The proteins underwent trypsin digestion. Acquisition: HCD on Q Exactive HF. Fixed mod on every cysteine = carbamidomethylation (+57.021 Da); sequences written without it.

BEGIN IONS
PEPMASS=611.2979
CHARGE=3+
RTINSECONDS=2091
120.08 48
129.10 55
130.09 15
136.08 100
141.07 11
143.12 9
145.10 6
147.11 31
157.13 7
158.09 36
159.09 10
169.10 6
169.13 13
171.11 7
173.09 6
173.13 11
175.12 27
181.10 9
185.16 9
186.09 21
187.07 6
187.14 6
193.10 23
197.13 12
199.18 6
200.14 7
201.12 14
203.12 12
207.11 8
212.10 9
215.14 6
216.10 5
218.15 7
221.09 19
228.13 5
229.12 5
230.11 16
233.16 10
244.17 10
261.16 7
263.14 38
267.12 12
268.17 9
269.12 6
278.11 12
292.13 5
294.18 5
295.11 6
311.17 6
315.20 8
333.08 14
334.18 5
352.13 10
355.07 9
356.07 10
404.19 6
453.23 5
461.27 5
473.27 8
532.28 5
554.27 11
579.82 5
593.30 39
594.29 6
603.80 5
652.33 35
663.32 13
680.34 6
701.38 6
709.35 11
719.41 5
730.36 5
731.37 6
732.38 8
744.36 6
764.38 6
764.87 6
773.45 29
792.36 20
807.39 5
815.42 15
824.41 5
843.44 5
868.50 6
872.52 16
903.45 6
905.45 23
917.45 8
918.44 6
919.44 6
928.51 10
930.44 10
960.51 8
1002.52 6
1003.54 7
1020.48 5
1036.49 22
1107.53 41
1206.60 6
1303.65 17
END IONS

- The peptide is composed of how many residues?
  A total of 16 residues.

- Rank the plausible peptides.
  NATQNPVAMLEMKNDR
Confidence in the match: 0.99

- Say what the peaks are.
  158.09: a(2)
175.12: y(1)
186.09: b(2)
268.17: PVA internal
269.12: b(3)-H2O
311.17: NPV internal
404.19: y(3)
453.23: y(7)(2+)
532.28: y(4)
554.27: y(9)(2+)
603.80: y(10)(2+)
652.33: y(11)(2+)
663.32: y(5)
709.35: y(12)(2+)
764.38: y(13)-H2O(2+)
764.87: y(13)-NH3(2+)
792.36: y(6)
905.45: y(7)
1036.49: y(8)
1107.53: y(9)
1206.60: y(10)
1303.65: y(11)

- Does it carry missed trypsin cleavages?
  1; cleavage was missed after K13.

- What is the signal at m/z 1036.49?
  Ion y(8) is the peak at m/z 1036.49: the last 8 residues (MLEMKNDR), charge 1+.

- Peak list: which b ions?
  b2.

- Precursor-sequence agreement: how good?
  The m/z calculates to 611.2978, so the error is +0.1 ppm.